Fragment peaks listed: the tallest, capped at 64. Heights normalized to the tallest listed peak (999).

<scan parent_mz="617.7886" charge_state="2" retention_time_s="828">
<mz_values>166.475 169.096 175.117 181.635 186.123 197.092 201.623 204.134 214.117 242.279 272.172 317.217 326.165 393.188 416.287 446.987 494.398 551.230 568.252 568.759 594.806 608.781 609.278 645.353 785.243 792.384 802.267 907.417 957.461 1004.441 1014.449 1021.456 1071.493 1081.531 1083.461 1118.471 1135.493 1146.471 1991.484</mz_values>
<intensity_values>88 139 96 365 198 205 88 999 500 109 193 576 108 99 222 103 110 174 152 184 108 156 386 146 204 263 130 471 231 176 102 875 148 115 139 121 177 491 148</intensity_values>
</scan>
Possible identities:
  VNNDM[+15.9949]NDVLGK, probability 0.99
Theoretical neutral mass: 1233.5660 Da
Matched intensity: 64%
Bond coverage: 8 of 10
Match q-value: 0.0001
Protein: Manganese resistance protein MNR2 (MNR2, P35724)
Protein positions: 900-910
Order not shown by the fragments: N6-D7, G10-K11
Ion assignments: y2 at 204.134 | y9 at 1021.456 | y3 at 317.217 | b2 at 214.117 | y8 at 907.417 | p-17^2 at 609.278 | y7 at 792.384 | y9-64 at 957.461 | y4 at 416.287 | b2-17 at 197.092 | a2 at 186.123 | y10 at 1135.493 | y9-17 at 1004.441 | p-18^2 at 608.781 | y10^2 at 568.252 | y6 at 645.353 | b7-17 at 802.267 | y10-17 at 1118.471

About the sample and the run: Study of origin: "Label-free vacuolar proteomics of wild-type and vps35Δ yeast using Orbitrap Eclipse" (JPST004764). The sample was sourced from Saccharomyces cerevisiae. Conditions of this sample: strain: BY4741; material: isolated vacuoles; genotype: vps35 deletion; time: stationary phase. Cleaved with trypsin. Instrument used: Orbitrap Eclipse. Fragmentation used: HCD.